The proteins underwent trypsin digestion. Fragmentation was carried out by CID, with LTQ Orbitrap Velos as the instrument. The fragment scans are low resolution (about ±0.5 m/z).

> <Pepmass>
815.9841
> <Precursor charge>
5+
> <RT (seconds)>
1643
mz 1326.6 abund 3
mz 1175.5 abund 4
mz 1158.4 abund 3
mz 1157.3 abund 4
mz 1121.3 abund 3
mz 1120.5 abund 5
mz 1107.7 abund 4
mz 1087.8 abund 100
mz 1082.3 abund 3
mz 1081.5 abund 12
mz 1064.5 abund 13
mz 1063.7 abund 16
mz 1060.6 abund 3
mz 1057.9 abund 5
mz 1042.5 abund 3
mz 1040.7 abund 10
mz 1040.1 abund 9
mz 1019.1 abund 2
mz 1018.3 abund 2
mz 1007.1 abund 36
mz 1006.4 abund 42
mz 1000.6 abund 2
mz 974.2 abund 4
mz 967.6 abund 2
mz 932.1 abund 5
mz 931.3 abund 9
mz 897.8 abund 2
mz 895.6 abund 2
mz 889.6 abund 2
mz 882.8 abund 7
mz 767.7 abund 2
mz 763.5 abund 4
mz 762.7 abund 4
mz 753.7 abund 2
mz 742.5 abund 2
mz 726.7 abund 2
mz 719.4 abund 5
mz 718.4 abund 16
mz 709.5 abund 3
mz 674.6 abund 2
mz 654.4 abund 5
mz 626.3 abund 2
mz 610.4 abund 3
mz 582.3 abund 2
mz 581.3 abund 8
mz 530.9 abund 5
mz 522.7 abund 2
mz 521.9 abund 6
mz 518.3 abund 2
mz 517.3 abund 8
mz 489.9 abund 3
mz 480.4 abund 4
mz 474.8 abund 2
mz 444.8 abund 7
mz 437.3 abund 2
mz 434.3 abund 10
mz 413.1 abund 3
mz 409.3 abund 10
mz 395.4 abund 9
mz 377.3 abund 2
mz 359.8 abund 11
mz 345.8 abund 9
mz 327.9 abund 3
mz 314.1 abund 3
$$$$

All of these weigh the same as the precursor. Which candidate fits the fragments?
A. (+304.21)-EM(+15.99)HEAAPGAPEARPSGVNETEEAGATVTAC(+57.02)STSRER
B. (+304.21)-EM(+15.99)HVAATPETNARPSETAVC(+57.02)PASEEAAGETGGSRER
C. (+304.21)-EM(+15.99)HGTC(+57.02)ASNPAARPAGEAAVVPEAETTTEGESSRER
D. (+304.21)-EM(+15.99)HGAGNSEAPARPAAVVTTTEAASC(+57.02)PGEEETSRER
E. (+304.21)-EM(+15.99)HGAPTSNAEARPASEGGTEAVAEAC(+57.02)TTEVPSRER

Candidate B.

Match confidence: high, 99%
Peaks accounted for: 610.4 = y(12)^2 | 967.6 = y(19)^2 | 1018.3 = y(20)^2 | 1006.4 = y(29)^3 | 1040.1 = y(30)^3 | 1063.7 = y(31)^3 | 434.3 = b(1) | 581.3 = b(2) | 718.4 = b(3) | 359.8 = b(3)^2 | 409.3 = b(4)^2 | 444.8 = b(5)^2 | 480.4 = b(6)^2 | 1060.6 = b(7) | 530.9 = b(7)^2 | 1107.7 = b(18)^2 | 1042.5 = b(7)-18 | 582.3 = b(2) M+1 | 719.4 = b(3) M+1